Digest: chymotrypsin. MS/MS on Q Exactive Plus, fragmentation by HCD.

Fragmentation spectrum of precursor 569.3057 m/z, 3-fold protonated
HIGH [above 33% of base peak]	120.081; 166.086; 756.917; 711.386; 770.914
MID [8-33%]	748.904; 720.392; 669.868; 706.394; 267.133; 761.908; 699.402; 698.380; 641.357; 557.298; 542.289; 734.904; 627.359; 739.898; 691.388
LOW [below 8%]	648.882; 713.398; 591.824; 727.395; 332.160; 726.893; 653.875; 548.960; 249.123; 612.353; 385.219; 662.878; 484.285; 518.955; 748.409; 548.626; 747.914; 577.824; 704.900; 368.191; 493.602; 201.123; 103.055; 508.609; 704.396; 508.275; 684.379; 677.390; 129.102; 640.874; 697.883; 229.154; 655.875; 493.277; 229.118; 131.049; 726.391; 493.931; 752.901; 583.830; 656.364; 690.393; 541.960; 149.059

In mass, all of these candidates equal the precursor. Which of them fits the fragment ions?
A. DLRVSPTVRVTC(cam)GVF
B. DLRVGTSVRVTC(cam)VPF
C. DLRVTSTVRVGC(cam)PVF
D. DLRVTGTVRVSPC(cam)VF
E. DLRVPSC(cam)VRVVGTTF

E, sequence DLRVPSC(cam)VRVVGTTF.

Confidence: high
Marked peaks: 120.081 is F immonium; 166.086 is y1; 201.123 is a2; 229.118 is b2; 249.123 is y2-H2O; 267.133 is y2; 368.191 is b3-NH3; 385.219 is b3; 484.285 is b4; 542.289 is b9++; 591.824 is b10++; 641.357 is b11++; 669.868 is b12++; 711.386 is b13-H2O++; 720.392 is b13++; 761.908 is b14-H2O++; 770.914 is b14++